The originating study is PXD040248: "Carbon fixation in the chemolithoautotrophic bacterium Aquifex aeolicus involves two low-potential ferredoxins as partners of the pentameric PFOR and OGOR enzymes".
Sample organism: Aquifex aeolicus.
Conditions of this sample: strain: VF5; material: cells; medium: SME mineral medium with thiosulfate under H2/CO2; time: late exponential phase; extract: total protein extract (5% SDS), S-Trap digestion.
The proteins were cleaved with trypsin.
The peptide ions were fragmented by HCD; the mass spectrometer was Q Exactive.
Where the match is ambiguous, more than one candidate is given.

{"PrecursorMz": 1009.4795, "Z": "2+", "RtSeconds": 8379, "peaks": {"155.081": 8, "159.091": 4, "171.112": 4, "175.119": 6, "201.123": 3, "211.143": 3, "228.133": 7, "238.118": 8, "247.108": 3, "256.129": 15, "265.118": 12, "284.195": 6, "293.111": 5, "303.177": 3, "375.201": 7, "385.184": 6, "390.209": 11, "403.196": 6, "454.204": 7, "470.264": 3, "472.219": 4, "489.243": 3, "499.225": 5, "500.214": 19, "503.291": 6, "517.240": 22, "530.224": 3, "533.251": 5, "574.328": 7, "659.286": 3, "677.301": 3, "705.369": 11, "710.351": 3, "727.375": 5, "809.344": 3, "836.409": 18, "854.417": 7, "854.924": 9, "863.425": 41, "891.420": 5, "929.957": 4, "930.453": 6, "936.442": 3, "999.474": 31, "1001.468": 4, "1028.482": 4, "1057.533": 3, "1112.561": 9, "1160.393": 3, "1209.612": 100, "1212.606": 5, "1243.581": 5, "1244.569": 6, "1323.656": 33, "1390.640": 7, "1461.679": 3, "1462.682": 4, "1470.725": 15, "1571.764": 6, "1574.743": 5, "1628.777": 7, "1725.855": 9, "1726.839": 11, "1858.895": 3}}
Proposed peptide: EYPGTFNPIYMMAISGAR (confidence 0.99)
Chemical formula: C91H136N22O26S2 | Precursor error: +0.3 ppm | Backbone bonds with an ion: 14 of 17 | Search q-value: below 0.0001 | Protein match: DNA-directed RNA polymerase subunit beta' (rpoC, O67763) | Residues: 828-845 | Taxon: Aquifex aeolicus | Residues the ladder does not order: E1-Y2, P3-G4, G16-A17
Explained peaks: y1 (175.119), y3 (303.177), y4 (390.209), y5 (503.291), y6 (574.328), y7 (705.369), y8 (836.409), y9 (999.474), y10 (1112.561), y11 (1209.612), y12 (1323.656), y13 (1470.725), y14 (1571.764), y16 (1725.855), y16 2+ (863.425), b2 (293.111), b7 (809.344), y16-H2O 2+ (854.417), y16-NH3 2+ (854.924), y17-NH3 2+ (936.442), b5-H2O (530.224), b6-H2O (677.301), b9-H2O (1001.468), a2 (265.118), internal-PG (155.081), internal-IS (201.123), internal-PI (211.143), internal-PGT-H2O (238.118), internal-PGT (256.129), internal-PGTF (403.196), internal-PGTFN (517.240)